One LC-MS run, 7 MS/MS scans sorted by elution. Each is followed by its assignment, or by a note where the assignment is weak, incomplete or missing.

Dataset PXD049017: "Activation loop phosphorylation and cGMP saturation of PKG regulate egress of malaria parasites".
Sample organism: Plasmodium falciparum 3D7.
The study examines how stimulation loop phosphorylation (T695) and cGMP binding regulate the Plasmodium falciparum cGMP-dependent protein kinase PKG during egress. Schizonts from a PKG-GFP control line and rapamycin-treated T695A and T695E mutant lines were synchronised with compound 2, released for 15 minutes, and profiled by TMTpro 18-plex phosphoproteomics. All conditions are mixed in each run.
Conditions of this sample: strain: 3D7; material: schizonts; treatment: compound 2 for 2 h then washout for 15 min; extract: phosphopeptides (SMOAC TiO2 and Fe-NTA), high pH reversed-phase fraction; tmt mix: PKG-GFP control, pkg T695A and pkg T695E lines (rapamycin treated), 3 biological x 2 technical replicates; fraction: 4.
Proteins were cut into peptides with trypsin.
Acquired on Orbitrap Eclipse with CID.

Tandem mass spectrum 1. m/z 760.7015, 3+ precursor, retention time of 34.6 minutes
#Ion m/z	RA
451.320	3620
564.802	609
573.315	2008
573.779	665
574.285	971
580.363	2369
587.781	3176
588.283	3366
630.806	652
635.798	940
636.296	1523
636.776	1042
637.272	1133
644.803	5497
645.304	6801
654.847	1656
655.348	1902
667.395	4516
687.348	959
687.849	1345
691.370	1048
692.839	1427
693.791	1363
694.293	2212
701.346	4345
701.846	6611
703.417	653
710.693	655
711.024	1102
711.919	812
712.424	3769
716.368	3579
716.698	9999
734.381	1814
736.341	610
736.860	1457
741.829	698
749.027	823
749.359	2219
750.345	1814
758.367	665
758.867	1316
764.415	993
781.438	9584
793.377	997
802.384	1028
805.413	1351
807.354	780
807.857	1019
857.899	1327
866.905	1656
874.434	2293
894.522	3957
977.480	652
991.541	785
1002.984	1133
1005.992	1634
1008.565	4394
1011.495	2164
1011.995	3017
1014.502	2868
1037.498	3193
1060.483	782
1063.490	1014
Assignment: [+304.2071]-NASNNS[+79.9663]YHNINSEK[+304.2071], 0.98
Elemental formula: C80[13C]14H149N24[15N]4O35P; Calculated monoisotopic mass: 2279.0829 Da; Intensity explained: 59%; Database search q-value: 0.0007; Protein match: TOG domain-containing protein (PF3D7_1322200, A0A5K1K9E8); Residues the ladder does not order: N1-N4
What each peak is: y1 +K[+304.2071] = 451.320; y2 +E = 580.363; y3 +S = 667.395; y4 +N = 781.438; y5 +I = 894.522; y6 +N = 1008.565; y7++ +H = 573.315; y8++ +Y = 654.847; b4 = 691.370; b5 +N = 805.413; b8++ +S[+79.9663]YH = 636.776; b9++ +N = 693.791; b11++ +IN = 807.354; y4-NH3 = 764.415; y6-NH3 = 991.541; y7-NH3++ = 564.802; b6-H3PO4 = 874.434; b7-H3PO4 = 1037.498; b8-H3PO4++ = 587.781; b9-H3PO4++ = 644.803; b10-H3PO4++ = 701.346; b11-H3PO4++ = 758.367; b8-H3PO4++ isotope = 588.283; b8++ isotope = 637.272; b9-H3PO4++ isotope = 645.304; y8++ isotope = 655.348; b9++ isotope = 694.293; b10-H3PO4++ isotope = 701.846; b11++ isotope = 807.857

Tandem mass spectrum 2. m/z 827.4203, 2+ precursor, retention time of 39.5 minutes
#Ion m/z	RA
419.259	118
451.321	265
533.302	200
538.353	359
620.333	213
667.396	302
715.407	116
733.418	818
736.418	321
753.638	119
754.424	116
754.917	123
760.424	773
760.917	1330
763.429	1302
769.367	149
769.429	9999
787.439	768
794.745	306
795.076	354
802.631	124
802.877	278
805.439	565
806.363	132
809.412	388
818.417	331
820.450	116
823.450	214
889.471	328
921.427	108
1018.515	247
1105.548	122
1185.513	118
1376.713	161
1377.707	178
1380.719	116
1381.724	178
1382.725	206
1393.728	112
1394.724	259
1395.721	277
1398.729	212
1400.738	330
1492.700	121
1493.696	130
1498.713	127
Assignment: [+304.2071]-NNSISS[+79.9663]ESK[+304.2071], 0.80; [+304.2071]-NNSIS[+79.9663]SESK[+304.2071], 0.15
The fragments leave the site open.
Protein match: Ubiquitin-conjugating enzyme E2, putative (PF3D7_1243700, Q8I4Z3)
What each peak is, taking the likeliest candidate: y1 +K[+304.2071] = 451.321; y2 +S = 538.353; y3 +E = 667.396; y5 +SS[+79.9663] = 921.427; b1 +[+304.2071]-N = 419.259; b2 +N = 533.302; b3 +S = 620.333; b4 +I = 733.418; b5 +S = 820.450; y4-H3PO4 = 736.418; y5-H3PO4 = 823.450; b4-H2O = 715.407; b6-H3PO4 = 889.471; b7-H3PO4 = 1018.515; b8-H3PO4 = 1105.548; b8-H2O = 1185.513; precursor-H2O++ = 818.417

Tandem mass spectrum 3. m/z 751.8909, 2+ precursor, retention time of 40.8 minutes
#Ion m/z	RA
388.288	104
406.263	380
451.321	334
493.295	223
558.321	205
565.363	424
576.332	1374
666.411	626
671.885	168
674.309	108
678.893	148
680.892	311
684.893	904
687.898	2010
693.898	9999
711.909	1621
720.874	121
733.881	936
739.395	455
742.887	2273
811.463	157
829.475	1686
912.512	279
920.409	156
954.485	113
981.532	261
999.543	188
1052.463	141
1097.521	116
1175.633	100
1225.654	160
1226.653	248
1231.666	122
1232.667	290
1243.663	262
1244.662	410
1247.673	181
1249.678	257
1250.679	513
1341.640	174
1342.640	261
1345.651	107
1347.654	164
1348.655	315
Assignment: [+304.2071]-TST[+79.9663]YTNK[+304.2071], 0.98
Elemental formula: C50[13C]14H106N11[15N]4O23P; Calculated monoisotopic mass: 1501.7675 Da; Intensity explained: 31%; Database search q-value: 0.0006; Protein match: Serine/threonine protein kinase, putative (PF3D7_1441300, Q8IL57); Residues the ladder does not order: none
What each peak is: y1 +K[+304.2071] = 451.321; y2 +N = 565.363; y3 +T = 666.411; y4 +Y = 829.475; y6 +ST[+79.9663] = 1097.521; b1 +[+304.2071]-T = 406.263; b2 +S = 493.295; b3 +T[+79.9663] = 674.309; b6 +YTN = 1052.463; y4-H2O = 811.463; y5-H3PO4 = 912.512; y6-H3PO4 = 999.543; b3-H3PO4 = 576.332; b4-H3PO4 = 739.395; b5-H2O = 920.409; b6-H3PO4 = 954.485; precursor-H2O++ = 742.887

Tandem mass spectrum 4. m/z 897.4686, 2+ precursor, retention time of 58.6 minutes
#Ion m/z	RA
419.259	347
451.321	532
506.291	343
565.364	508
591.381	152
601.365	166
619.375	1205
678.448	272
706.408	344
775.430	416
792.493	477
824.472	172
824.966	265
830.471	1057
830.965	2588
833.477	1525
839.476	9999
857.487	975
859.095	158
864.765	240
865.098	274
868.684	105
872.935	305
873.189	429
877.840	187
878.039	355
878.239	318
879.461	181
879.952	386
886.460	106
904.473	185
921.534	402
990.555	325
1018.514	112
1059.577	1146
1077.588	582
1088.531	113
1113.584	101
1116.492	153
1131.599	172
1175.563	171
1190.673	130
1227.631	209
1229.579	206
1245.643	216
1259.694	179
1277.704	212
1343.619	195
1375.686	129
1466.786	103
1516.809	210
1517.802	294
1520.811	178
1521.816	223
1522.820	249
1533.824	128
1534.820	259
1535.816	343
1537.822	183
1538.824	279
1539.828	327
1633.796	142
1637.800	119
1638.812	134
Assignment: [+304.2071]-NSISS[+79.9663]ENLNK[+304.2071], 0.99
Elemental formula: C60[13C]14H127N16[15N]4O28P; Calculated monoisotopic mass: 1792.9217 Da; Intensity explained: 25%; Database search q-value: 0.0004; Protein match: E3 ubiquitin-protein ligase CHIP (PF3D7_0707700, Q8IC12); Residues the ladder does not order: none
What each peak is: y1 +K[+304.2071] = 451.321; y2 +N = 565.364; y3 +L = 678.448; y4 +N = 792.493; y5 +E = 921.534; y6 +S[+79.9663] = 1088.531; y7 +S = 1175.563; y9 +SI = 1375.686; b1 +[+304.2071]-N = 419.259; b2 +S = 506.291; b3 +I = 619.375; b4 +S = 706.408; b7 +S[+79.9663]EN = 1116.492; b8 +L = 1229.579; b9 +N = 1343.619; y6-H3PO4 = 990.555; y7-H3PO4 = 1077.588; y8-H3PO4 = 1190.673; y9-H3PO4 = 1277.704; b3-H2O = 601.365; b5-H3PO4 = 775.430; b6-H3PO4 = 904.473; b7-H3PO4 = 1018.514; b8-H3PO4 = 1131.599; b9-H3PO4 = 1245.643; a3 = 591.381

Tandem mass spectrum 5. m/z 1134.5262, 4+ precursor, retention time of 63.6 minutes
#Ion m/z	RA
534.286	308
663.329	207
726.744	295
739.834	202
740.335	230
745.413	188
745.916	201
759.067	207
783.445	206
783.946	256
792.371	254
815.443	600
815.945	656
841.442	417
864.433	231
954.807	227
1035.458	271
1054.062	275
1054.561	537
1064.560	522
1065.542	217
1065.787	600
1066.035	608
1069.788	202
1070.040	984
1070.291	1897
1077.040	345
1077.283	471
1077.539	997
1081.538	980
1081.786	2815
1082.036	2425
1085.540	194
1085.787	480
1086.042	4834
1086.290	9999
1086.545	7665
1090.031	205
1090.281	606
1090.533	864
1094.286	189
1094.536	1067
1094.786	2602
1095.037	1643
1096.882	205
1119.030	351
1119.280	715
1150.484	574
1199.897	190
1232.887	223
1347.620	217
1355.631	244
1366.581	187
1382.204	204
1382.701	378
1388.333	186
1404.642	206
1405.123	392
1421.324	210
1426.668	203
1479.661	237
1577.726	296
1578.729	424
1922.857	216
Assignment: [+304.2071]-NDEENEDSQLVTNEGS[+79.9663]DK[+304.2071]DAS[+79.9663]TK[+304.2071]DENM[+15.9949]K[+304.2071], 0.55; [+304.2071]-NDEENEDSQLVT[+79.9663]NEGSDK[+304.2071]DAS[+79.9663]TK[+304.2071]DENM[+15.9949]K[+304.2071], 0.25
The fragments leave the site open.
What each peak is, taking the likeliest candidate: y4 = 841.442; y7++ +TK[+304.2071]D = 745.413; y9++ +AS[+79.9663] = 864.433; y11+++ +K[+304.2071]D = 759.067; b2 +[+304.2071]-ND = 534.286; b3 +E = 663.329; b4 +E = 792.371; b6 +NE = 1035.458; b7 +D = 1150.484; b11 = 1577.726; y9-H3PO4++ = 815.443; b19-H3PO4++ = 1355.631; y7++ isotope = 745.916; y9-H3PO4++ isotope = 815.945; b11 isotope = 1578.729

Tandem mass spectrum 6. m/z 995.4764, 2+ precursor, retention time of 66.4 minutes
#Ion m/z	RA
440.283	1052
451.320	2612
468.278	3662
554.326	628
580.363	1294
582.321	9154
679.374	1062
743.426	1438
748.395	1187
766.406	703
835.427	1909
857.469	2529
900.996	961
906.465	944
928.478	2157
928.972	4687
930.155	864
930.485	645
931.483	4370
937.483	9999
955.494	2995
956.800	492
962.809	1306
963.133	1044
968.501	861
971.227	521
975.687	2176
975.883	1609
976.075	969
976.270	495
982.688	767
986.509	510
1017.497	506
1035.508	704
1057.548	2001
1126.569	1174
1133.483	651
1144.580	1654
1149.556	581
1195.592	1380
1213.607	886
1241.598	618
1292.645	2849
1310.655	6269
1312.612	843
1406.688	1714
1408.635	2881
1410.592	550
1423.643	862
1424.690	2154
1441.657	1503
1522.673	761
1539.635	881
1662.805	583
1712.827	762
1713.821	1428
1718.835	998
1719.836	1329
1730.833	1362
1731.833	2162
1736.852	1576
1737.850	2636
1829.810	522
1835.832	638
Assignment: [+304.2071]-YNPSS[+79.9663]AENYEK[+304.2071], 0.80; [+304.2071]-YNPS[+79.9663]SAENYEK[+304.2071], 0.20
The fragments leave the site open.
Protein match: GYF domain-containing protein, putative (PF3D7_1312100, Q8IEK0)
What each peak is, taking the likeliest candidate: y1 +K[+304.2071] = 451.320; y2 +E = 580.363; y3 +Y = 743.426; y4 +N = 857.469; y5 +E = 986.509; y6 +A = 1057.548; y9 +PSS[+79.9663] = 1408.635; y10 +N = 1522.673; b1 +[+304.2071]-Y = 468.278; b2 +N = 582.321; b3 +P = 679.374; b4 +S = 766.406; b7 +S[+79.9663]AE = 1133.483; b9 +NY = 1410.592; b10 +E = 1539.635; y5-H2O = 968.501; y7-H3PO4 = 1126.569; y8-H3PO4 = 1213.607; y9-H3PO4 = 1310.655; y10-H3PO4 = 1424.690; b4-H2O = 748.395; b5-H3PO4 = 835.427; b6-H3PO4 = 906.465; b7-H3PO4 = 1035.508; b8-H3PO4 = 1149.556; b9-H3PO4 = 1312.612; b10-H3PO4 = 1441.657; a1 = 440.283; a2 = 554.326

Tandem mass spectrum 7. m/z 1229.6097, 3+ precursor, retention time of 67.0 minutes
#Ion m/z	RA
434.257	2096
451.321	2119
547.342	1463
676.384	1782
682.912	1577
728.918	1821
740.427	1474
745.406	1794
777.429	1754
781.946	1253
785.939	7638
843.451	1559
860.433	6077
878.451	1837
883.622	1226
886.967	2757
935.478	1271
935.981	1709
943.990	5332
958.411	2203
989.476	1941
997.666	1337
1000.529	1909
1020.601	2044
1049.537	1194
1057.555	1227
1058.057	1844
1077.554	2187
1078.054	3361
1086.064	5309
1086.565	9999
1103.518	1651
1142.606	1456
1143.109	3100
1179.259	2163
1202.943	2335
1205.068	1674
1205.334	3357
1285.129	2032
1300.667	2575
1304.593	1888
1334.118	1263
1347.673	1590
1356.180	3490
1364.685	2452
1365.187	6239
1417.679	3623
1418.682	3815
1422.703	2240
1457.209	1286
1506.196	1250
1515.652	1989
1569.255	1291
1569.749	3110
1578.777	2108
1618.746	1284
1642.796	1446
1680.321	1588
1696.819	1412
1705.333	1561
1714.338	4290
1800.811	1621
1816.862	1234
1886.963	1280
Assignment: [+304.2071]-ENIK[+304.2071]RDDT[+79.9663]NEEYNQNDNINVEK[+304.2071], 0.90
Elemental formula: C133[13C]21H248N37[15N]6O58P; Calculated monoisotopic mass: 3685.8043 Da; Intensity explained: 11%; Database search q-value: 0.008; Protein match: Ubiquitin-conjugating enzyme E2, putative (PF3D7_1243700, Q8I4Z3); Residues the ladder does not order: N2-K4, R5-D6, T8-D16, N17-E21
What each peak is: y1 +K[+304.2071] = 451.321; y6 = 1020.601; b1 +[+304.2071]-E = 434.257; b4++ +NIK[+304.2071] = 547.342; b6++ +RD = 682.912; b7++ +D = 740.427; b16++ = 1334.118; b21++ = 1618.746; b8-H3PO4++ = 781.946; b12-H3PO4++ = 1049.537; b16-H3PO4++ = 1285.129